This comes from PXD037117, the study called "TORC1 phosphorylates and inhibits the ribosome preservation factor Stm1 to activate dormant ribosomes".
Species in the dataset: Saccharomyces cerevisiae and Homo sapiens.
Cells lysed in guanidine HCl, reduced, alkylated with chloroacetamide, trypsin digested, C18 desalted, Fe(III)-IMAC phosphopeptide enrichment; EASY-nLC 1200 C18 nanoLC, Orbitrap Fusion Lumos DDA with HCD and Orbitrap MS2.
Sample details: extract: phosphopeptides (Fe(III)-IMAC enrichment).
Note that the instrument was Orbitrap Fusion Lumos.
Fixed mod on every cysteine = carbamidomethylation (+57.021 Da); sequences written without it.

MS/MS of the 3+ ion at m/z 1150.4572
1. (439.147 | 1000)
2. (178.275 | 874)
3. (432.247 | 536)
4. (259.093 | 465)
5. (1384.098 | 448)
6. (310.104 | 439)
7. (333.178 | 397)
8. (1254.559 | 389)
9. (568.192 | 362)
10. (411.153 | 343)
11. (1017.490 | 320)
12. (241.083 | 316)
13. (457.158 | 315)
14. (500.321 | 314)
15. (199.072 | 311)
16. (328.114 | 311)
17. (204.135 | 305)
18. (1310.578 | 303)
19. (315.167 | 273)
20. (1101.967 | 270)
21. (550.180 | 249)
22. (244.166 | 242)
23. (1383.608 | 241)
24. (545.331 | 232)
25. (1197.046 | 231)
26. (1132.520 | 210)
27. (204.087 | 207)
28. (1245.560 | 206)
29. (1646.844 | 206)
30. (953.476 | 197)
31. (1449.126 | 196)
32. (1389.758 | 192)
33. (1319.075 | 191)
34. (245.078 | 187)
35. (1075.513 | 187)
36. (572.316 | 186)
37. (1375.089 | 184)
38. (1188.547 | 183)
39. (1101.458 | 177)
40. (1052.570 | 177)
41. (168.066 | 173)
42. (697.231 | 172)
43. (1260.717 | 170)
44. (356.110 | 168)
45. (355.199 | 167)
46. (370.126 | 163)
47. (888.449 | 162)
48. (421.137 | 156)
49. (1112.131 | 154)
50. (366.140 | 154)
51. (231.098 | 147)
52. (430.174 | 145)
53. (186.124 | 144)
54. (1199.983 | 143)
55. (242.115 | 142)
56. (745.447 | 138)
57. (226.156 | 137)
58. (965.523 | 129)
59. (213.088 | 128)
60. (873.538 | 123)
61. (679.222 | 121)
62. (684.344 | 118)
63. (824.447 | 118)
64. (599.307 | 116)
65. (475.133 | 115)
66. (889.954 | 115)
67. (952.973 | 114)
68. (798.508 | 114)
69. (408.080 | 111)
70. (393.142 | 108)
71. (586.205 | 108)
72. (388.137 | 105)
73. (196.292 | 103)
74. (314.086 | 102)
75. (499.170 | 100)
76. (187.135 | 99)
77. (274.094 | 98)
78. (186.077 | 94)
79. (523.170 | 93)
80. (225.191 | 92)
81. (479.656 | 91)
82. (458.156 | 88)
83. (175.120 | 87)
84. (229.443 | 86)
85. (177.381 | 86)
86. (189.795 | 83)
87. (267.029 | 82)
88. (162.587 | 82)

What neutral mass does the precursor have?
Mass (neutral) 3448.350 Da, computed as (m/z − 1.00728) × 3.

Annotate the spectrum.
204.135 y2, 333.178 y3, 432.247 y4, 545.331 y5, 745.447 y7, 873.538 y8, 1646.844 y14, 888.449 y15^2, 952.973 y16^2, 1017.490 y17^2, 1132.520 y19^2, 1197.046 y20^2, 1254.559 y21^2, 1319.075 y22^2, 1383.608 y23^2, 259.093 b2, 186.124 y2-H2O, 315.167 y3-H2O, 1245.560 y21-H2O^2, 1310.578 y22-NH3^2, 1375.089 y23-NH3^2, 241.083 b2-H2O, 328.114 b3-H3PO4, 408.080 b3-H2O, 457.158 b4-H3PO4, 586.205 b5-H3PO4, 231.098 a2, 370.126 internal-EEE-H2O, 388.137 internal-EEE, 475.133 internal-DEDD, 458.156 b4-H3PO4 13C, 953.476 y16^2 13C, 1384.098 y23^2 13C

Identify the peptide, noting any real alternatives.
EES[Phospho]EEEEDEDDEEEEEEEKEKSLIVEGK (confidence 0.99)

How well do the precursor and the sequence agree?
Since the calculated m/z is 1150.4560, the error works out to +1.0 ppm.

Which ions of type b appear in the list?
b2.

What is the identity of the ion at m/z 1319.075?
The ion y22^2 gives the peak at m/z 1319.075; it corresponds to the last 22 residues (EDEDDEEEEEEEKEKSLIVEGK), charge 2+.